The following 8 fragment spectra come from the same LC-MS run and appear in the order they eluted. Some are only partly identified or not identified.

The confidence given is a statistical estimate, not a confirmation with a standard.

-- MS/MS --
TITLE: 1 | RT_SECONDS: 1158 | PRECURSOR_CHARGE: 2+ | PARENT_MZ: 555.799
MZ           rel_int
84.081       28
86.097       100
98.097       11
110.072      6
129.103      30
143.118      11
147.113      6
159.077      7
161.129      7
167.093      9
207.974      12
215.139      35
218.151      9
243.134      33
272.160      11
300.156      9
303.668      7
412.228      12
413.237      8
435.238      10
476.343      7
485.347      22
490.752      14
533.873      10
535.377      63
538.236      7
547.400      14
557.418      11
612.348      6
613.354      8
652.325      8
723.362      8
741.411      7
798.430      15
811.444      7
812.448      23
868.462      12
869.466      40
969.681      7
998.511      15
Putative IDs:
#1 IEAGQSLH[+57.0215]AK - 75%
Neutral mass: 1109.583 Da
Marked peaks: 86.10 [L/I immonium], 215.14 [a2], 243.13 [b2], 129.10 [y1-H2O], 84.08 [K-NH3 immonium], 412.23 [y3], 868.46 [y8], 218.15 [y2], 147.11 [y1], 110.07 [H immonium], 612.35 [y5]

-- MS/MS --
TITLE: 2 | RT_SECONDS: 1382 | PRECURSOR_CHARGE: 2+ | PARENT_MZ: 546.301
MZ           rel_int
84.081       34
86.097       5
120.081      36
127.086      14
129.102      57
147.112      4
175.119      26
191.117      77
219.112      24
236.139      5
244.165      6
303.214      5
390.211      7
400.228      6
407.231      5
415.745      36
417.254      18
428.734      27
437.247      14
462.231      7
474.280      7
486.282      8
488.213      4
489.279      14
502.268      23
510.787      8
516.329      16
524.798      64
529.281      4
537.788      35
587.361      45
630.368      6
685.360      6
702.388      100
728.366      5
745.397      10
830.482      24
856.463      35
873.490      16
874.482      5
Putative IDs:
#1 AFK[+43.0058]DAVNKR - 90%
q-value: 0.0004
Source protein: Bacterial DNA-binding family protein (hupB, A0A081V8L5)
Neutral mass: 1090.587 Da
Order taken from the database: none
Marked peaks: 702.39 [y6], 191.12 [a2], 587.36 [y5], 120.08 [F immonium], 537.79 [precursor-NH3 2+], 856.46 [y7-NH3], 84.08 [K-NH3 immonium], 428.73 [y7-NH3 2+], 175.12 [y1], 219.11 [b2], 502.27 [y8-NH3 2+], 417.25 [y3], 873.49 [y7], 516.33 [y4], 437.25 [y7 2+], 510.79 [y8 2+], 390.21 [b3], 400.23 [y3-NH3], 685.36 [y6-NH3], 303.21 [y2], 488.21 [b4-NH3]

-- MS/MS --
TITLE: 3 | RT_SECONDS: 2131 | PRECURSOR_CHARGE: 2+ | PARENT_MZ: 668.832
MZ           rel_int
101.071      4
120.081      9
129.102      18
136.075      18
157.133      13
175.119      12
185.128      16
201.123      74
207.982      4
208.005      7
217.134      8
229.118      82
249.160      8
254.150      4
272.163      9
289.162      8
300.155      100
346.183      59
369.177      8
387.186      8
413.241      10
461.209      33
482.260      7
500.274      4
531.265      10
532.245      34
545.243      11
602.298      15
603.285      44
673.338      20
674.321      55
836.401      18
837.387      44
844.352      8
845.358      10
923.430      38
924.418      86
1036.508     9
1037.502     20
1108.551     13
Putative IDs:
#1 DIALSYAAAN[+0.9840]GGGR - 99%
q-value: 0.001
Neutral mass: 1335.649 Da
Order taken from the database: D1-I2
Marked peaks: 300.16 [b3], 924.42 [y10], 229.12 [b2], 201.12 [a2], 346.18 [y4], 674.32 [y8], 837.39 [y9], 603.29 [y7], 532.25 [y6], 461.21 [y5], 1037.50 [y11], 136.08 [Y immonium], 185.13 [int(IA)], 157.13 [int(IA-CO)], 1108.55 [y12], 175.12 [y1], 413.24 [b4], 272.16 [a3], 289.16 [y3], 482.26 [b5-H2O], 500.27 [b5]

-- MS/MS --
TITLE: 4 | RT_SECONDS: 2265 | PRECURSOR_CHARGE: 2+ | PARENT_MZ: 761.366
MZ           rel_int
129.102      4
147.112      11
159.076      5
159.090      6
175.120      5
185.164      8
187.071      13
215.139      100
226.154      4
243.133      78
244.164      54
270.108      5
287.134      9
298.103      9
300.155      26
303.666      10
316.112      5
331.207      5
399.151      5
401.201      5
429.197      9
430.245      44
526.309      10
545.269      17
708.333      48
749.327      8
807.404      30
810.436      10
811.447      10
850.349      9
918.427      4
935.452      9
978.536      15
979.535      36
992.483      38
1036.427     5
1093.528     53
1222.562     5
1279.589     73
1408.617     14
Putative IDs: unidentified
Neutral mass: 1520.717 Da

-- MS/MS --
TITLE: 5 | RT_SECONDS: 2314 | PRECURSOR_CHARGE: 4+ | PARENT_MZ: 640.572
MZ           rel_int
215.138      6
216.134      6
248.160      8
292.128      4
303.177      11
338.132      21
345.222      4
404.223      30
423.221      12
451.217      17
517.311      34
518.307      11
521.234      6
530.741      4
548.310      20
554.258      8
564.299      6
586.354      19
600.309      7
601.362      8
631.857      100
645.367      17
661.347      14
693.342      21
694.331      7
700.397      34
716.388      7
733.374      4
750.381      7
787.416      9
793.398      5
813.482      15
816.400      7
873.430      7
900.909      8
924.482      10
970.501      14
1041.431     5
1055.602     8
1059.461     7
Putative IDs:
#1 LGKHEYDESIGEM[+15.9949]KHADALIER selected as M+2 - 90%
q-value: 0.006
Neutral mass: 2558.259 Da (M+2 peak)
Order taken from the database: L1-E8, G11-E12, M13-K14, H15-A16, A18-R22
Marked peaks: 693.34 [y12 2+], 924.48 [y8], 601.36 [y5], 600.31 [y10 2+], 716.39 [y6], 1059.46 [b9], 521.23 [b9-H2O 2+], 793.40 [y14 2+]

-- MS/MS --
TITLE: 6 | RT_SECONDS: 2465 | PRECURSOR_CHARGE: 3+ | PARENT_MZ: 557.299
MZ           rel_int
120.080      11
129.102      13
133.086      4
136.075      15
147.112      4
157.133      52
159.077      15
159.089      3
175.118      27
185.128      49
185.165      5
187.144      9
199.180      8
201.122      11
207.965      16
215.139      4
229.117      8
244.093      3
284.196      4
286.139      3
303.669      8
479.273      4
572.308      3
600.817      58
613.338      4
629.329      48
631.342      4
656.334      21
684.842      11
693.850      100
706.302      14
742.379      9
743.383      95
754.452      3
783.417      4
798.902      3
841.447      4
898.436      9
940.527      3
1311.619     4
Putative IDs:
#1 ALVEGGE[+57.0215]VVEALRDR - 75%
Neutral mass: 1668.875 Da
Marked peaks: 693.85 [y12 2+], 743.38 [y13 2+], 600.82 [y10 2+], 157.13 [a2], 185.13 [b2], 629.33 [y11 2+], 175.12 [y1], 201.12 [int(VE-CO)], 684.84 [y12-H2O 2+], 742.38 [y6-NH3], 229.12 [int(VE)], 841.45 [y7-NH3], 284.20 [b3], 479.27 [y8 2+], 613.34 [y5-NH3], 244.09 [int(GE[+57.0215])], 572.31 [y9 2+], 286.14 [int(E[+57.0215]V)]

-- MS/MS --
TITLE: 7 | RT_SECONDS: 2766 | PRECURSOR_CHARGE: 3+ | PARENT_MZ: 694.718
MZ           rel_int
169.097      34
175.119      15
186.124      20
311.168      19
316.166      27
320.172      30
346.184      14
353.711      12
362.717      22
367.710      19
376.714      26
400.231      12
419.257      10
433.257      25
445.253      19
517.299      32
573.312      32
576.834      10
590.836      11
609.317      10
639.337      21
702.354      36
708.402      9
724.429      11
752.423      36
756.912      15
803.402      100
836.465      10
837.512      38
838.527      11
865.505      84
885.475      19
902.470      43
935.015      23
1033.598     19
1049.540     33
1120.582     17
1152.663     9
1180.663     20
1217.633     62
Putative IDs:
#1 DLPLAELLAPFGVMLTPDVA - 70%
#2 DLPLAELLPAFGVMLTPDVA - 15%
Neutral mass: 2081.132 Da
Marked peaks, assuming the first: 865.51 [b8], 1217.63 [y12], 902.47 [y9], 837.51 [a8], 752.42 [b7], 1049.54 [y10], 316.17 [int(APF)], 639.34 [b6], 1180.66 [b11], 1033.60 [b10], 445.25 [int(VMLT)], 346.18 [int(MLT)], 724.43 [a7]

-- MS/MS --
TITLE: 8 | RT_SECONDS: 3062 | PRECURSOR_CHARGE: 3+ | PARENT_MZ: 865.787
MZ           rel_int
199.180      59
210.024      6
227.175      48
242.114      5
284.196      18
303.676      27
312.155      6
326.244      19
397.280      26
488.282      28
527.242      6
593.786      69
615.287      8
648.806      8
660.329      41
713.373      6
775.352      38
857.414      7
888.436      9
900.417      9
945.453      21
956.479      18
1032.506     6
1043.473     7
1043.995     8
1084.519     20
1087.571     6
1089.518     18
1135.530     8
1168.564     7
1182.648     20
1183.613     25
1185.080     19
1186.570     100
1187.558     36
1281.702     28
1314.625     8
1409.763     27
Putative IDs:
#1 LIVAIADVSHYVQPGSGLDGDAVE[+14.0157]R - 75%
#2 LIVAIADVSHYVQPGSGLDGDAVER[+14.0157] - 5%
Source protein: Ribonuclease R (rnr, A0A1B4LB04)
Neutral mass: 2594.339 Da
Marked peaks, assuming the first: 1186.57 [y12], 593.79 [y12 2+], 199.18 [a2], 227.18 [b2], 660.33 [y6], 775.35 [y7], 1281.70 [b12], 488.28 [y4], 1409.76 [b13], 397.28 [b4], 945.45 [y9], 1182.65 [b11], 1185.08 [y23 2+], 326.24 [b3], 1089.52 [y11], 284.20 [int(IVA)], 888.44 [y8], 1314.63 [y13], 648.81 [y13-H2O 2+], 857.41 [y16 2+], 1168.56 [y12-H2O], 1032.51 [y10], 527.24 [int(PGSGLD)], 242.11 [int(PGS)]

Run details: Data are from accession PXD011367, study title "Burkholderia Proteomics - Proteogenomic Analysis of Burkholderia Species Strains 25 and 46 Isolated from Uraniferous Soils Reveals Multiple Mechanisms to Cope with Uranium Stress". Source species: Burkholderia sp. H5.7(2011). Digested with trypsin. The instrument was Q Exactive.